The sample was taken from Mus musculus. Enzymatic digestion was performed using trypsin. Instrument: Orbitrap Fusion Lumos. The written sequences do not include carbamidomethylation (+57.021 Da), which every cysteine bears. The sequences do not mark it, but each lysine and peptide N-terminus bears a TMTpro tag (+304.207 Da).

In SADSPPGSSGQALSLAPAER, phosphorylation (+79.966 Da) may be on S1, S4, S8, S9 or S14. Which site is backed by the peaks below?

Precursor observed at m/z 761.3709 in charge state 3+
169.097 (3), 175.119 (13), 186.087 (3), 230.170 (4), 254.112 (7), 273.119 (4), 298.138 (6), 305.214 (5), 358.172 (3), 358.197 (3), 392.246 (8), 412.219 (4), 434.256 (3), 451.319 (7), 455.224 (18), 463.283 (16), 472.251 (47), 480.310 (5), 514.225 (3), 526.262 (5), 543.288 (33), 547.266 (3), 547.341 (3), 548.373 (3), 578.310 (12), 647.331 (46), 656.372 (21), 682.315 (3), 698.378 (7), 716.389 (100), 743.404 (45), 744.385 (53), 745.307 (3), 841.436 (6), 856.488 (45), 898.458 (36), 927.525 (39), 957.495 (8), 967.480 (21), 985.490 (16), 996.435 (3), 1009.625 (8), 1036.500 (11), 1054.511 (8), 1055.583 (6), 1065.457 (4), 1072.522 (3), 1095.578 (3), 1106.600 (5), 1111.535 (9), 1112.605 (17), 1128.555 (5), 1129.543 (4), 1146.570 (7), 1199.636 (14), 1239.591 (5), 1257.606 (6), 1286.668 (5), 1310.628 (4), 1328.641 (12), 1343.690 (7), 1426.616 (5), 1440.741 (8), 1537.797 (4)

For b1 at 392.246, b2 at 463.283 and b3 at 578.310, S4 gives a match and placement on S1 gives none. Fits S4, not S8: y13 at 1286.668, y14 at 1343.690 and y15 at 1440.741. The ions y12 at 1199.636, y14 at 1343.690 and y15 at 1440.741 fit S4 and not S9. S4 carries the modification: SADS(ph)PPGSSGQALSLAPAER.

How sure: secure
Labelled peaks: y1 175.119, y4 472.251, y5 543.288, y6 656.372, y7 743.404, y8 856.488, y9 927.525, y10 1055.583, y11 1112.605, y12 1199.636, y13 1286.668, y14 1343.690, y15 1440.741, y16 1537.797, b1 392.246, b2 463.283, b3 578.310, b4 745.307, b7 996.435, b12 1426.616, y3-NH3 358.172, y4-NH3 455.224, y5-NH3 526.262, y11-NH3 1095.578, b4-H3PO4 647.331, b5-H3PO4 744.385, b6-H3PO4 841.436, b7-H3PO4 898.458, b8-H3PO4 985.490, b8-H2O 1065.457, b9-H3PO4 1072.522, b10-H3PO4 1129.543, b11-H3PO4 1257.606, b12-H3PO4 1328.641, int. AP 169.097, int. GQ 186.087, int. SGQ 273.119, int. PAE 298.138, int. PGSSGQ 514.225, whole tag 305.214